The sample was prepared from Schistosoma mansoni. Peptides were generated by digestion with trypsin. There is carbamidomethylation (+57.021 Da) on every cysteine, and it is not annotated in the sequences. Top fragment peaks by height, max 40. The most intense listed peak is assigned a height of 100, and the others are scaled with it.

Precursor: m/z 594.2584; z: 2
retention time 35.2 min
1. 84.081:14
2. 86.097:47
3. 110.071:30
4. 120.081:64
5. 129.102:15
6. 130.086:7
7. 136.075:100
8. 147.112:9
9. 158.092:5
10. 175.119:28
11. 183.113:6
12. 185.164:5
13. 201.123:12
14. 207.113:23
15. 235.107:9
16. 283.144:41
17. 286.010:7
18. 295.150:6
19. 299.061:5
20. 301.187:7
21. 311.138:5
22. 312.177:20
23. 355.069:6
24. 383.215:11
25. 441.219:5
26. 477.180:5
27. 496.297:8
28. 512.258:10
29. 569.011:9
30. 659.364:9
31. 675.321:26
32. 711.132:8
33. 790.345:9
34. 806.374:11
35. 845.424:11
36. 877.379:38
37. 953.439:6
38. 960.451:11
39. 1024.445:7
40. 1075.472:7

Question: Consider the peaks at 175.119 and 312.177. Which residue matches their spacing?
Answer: The distance between the peaks is 137.058, which fits the residue mass of histidine (H), 137.059.

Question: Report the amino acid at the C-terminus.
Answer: R (arginine).

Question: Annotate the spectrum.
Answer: 175.119 -> y1 | 312.177 -> y2 | 441.219 -> y3 | 512.258 -> y4 | 675.321 -> y5 | 790.345 -> y6 | 877.379 -> y7 | 1024.445 -> y8 | 311.138 -> b2 | 158.092 -> y1-17 | 295.150 -> y2-17 | 283.144 -> a2 | 207.113 -> FS-28 internal | 235.107 -> FS internal | 110.071 -> imm. H | 120.081 -> imm. F | 136.075 -> imm. Y

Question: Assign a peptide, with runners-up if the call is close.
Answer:
1) YFSDYAEHR | confident

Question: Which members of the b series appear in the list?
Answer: b2.

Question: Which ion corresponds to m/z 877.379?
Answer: The m/z 877.379 peak is y7, meaning the last 7 residues (SDYAEHR), charge 1+.